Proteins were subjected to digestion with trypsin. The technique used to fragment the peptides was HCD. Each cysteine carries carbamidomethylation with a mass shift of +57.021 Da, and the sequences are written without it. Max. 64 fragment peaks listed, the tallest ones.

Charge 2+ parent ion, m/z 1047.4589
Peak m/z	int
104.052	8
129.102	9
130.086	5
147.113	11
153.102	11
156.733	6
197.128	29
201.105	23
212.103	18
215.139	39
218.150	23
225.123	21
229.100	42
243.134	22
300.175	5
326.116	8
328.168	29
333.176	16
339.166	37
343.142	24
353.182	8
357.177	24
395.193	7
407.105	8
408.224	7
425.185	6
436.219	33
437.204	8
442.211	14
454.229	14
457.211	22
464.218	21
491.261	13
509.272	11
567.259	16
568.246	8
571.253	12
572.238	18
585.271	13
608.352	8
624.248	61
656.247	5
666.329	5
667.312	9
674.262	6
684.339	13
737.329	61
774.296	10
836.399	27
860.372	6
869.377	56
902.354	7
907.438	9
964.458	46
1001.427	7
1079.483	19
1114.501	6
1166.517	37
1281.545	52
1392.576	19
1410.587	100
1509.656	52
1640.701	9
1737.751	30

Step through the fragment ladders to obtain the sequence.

For precursor m/z 1047.4589 and charge 2+: neutral mass 2092.903 Da.

Reading from the C-terminal end, the y series starts at water plus a proton (19.018):
y1 147.113: +128.095 = K
y2 218.150: +71.037 = A
y3 333.176: +115.026 = D
y4 464.218: +131.042 = M
y5 624.248: +160.030 = C(+57.02)
y6 737.329: +113.081 = L/I
y7 836.399: +99.070 = V
y8 907.438: +71.039 = A
y9 964.458: +57.020 = G
y10 1079.483: +115.025 = D
y11 1166.517: +87.034 = S
y12 1281.545: +115.028 = D
y13 1410.587: +129.042 = E
y14 1509.656: +99.069 = V
y15 1640.701: +131.045 = M
y16 1737.751: +97.050 = P
From the last y ion to the intact peptide (MH+): 356.16 = a gap, not read here

Reading the b ions from the N-terminus, with a proton (1.007) as the start:
b2 243.134: +242.127 = possibly E + L/I, or K + N (order not shown)
b3 357.177: +114.043 = N
b4 454.229: +97.052 = P
b5 585.271: +131.042 = M
b6 684.339: +99.068 = V

Combined: [gap 242.127]NPMVEDSDGAVLCMDAK. These steps give only the mass of each gap. Read L as L or I.

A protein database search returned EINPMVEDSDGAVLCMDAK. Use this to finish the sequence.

- EI: calculated 242.127, observed 242.127
The peptide's calculated mass is 2092.912 Da.

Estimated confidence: 0.99
Fragment assignments: M immonium (104.052); y1-H2O (129.102); y1-NH3 (130.086); y1 (147.113); PM-CO internal (201.105); NP internal (212.103); a2 (215.139); y2 (218.150); b2-H2O (225.123); PM internal (229.100); b2 (243.134); PMV internal (328.168); y3 (333.176); b3-H2O (339.166); NPM internal (343.142); b3 (357.177); CMD internal (407.105); b4-H2O (436.219); b4-NH3 (437.204); NPMV internal (442.211); b4 (454.229); PMVE internal (457.211); y4 (464.218); b5-H2O (567.259); b5-NH3 (568.246); PMVED internal (572.238); b5 (585.271); y5 (624.248); b6-H2O (666.329); b6-NH3 (667.312); b6 (684.339); y6 (737.329); y7 (836.399); y16-H2O 2+ (860.372); y16 2+ (869.377); y8 (907.438); y9 (964.458); y10 (1079.483); y11 (1166.517); y12 (1281.545); y13-H2O (1392.576); y13 (1410.587); y14 (1509.656); y15 (1640.701); y16 (1737.751)